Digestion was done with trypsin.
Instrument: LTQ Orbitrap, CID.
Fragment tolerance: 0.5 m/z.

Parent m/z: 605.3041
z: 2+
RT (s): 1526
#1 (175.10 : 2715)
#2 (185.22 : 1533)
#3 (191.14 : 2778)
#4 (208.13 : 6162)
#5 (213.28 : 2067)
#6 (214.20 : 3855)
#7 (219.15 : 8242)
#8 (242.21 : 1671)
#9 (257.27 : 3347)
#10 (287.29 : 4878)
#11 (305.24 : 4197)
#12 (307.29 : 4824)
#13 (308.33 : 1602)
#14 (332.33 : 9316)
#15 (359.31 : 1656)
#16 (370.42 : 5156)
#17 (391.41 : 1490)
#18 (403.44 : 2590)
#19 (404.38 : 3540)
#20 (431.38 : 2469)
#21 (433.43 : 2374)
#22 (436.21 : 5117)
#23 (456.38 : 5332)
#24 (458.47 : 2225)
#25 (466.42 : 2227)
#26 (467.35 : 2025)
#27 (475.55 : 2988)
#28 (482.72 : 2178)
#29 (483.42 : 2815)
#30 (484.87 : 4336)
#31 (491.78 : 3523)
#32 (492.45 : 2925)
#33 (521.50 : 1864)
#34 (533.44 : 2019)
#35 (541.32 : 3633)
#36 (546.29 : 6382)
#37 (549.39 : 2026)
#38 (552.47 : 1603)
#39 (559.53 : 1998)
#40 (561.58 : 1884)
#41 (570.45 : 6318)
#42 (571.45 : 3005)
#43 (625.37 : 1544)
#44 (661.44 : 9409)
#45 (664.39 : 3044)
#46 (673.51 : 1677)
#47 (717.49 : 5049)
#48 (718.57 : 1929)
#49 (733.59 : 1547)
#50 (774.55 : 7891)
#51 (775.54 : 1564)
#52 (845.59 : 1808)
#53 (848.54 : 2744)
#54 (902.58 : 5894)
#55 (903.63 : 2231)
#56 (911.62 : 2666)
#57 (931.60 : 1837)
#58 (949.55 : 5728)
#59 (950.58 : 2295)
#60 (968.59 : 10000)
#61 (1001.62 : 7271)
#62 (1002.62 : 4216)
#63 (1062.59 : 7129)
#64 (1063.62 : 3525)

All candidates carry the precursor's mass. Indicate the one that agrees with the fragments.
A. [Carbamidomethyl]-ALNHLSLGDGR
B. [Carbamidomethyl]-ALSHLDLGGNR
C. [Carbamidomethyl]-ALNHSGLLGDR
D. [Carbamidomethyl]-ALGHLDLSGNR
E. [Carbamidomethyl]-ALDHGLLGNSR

Final answer: D, [Carbamidomethyl]-ALGHLDLSGNR. b and y ions matched: 9 for A, 8 for B, 8 for C, 15 for D and 9 for E.

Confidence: fairly confident, 90%
Fragment ions: 175.10 y1; 433.43 y4; 546.29 y5; 661.44 y6; 774.55 y7; 911.62 y8; 456.38 y8²⁺; 968.59 y9; 484.87 y9²⁺; 541.32 y10²⁺; 242.21 b2; 436.21 b4; 549.39 b5; 664.39 b6; 214.20 a2; 775.54 y7 isotope